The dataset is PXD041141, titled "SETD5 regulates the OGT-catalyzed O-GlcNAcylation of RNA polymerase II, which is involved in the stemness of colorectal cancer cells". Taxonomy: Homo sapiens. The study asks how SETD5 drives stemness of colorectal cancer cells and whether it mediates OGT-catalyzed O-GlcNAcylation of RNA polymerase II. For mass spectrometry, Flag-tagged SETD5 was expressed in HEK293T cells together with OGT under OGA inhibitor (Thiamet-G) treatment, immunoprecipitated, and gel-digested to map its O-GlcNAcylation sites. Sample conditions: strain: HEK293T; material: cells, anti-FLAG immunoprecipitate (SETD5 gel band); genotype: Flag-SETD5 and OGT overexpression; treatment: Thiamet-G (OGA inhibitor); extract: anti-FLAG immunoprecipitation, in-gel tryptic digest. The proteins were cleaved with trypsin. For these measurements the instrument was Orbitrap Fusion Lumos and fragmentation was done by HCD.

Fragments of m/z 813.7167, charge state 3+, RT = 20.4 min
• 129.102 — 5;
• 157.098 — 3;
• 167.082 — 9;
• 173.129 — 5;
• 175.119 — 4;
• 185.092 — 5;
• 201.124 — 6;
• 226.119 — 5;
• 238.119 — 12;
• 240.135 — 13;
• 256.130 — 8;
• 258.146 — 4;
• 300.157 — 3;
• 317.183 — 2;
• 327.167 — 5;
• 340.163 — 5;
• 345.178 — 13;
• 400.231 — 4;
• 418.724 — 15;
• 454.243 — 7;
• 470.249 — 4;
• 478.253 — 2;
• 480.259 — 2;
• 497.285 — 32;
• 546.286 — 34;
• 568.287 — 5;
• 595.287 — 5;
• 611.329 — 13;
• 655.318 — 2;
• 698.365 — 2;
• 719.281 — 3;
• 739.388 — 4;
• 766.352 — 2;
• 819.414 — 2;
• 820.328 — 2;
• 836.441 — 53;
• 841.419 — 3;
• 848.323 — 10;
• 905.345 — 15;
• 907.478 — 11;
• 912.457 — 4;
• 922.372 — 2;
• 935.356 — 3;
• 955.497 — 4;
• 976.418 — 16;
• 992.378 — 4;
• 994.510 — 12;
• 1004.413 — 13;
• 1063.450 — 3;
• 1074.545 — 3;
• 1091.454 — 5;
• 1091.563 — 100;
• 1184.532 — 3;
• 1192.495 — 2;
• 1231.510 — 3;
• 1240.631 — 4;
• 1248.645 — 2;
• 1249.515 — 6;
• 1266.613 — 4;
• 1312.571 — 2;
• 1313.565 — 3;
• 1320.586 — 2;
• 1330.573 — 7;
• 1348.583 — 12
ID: GSLSPGGERAC(+47.98)EGVPSAPQNPPQR
Probability: 0.90
Calculated mass: 2438.1244 Da
Intensity explained: 80%
Cleavages seen: 16 of 23
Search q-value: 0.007
Protein: Histone-lysine N-methyltransferase SETD5 (SETD5, Q9C0A6)
Taxon: Homo sapiens
Residues the ladder does not order: G1-L3, P5-R9, P22-Q23
Identified fragments:
m/z 175.119: y(1)
m/z 400.231: y(3)
m/z 497.285: y(4)
m/z 611.329: y(5)
m/z 739.388: y(6)
m/z 836.441: y(7)
m/z 418.724: y(7) 2+
m/z 907.478: y(8)
m/z 454.243: y(8) 2+
m/z 994.510: y(9)
m/z 1091.563: y(10)
m/z 546.286: y(10) 2+
m/z 258.146: b(3)
m/z 345.178: b(4)
m/z 841.419: b(9)
m/z 912.457: b(10)
m/z 1063.450: b(11)
m/z 1192.495: b(12)
m/z 1249.515: b(13)
m/z 1348.583: b(14)
m/z 480.259: y(4)-NH3
m/z 819.414: y(7)-NH3
m/z 1074.545: y(10)-NH3
m/z 240.135: b(3)-H2O
m/z 327.167: b(4)-H2O
m/z 1231.510: b(13)-H2O
m/z 1330.573: b(14)-H2O
m/z 317.183: a(4)
m/z 1320.586: a(14)
m/z 129.102: int(GV-CO)
m/z 157.098: int(GV)
m/z 167.082: int(SP-H2O)
m/z 173.129: int(SL-CO)
m/z 185.092: int(SP)
m/z 201.124: int(SL)
m/z 226.119: int(PQ)
m/z 238.119: int(PSA-H2O)
m/z 256.130: int(PSA)
m/z 340.163: int(PQN)
m/z 568.287: int(PGGERA)
m/z 595.287: int(PSAPQN)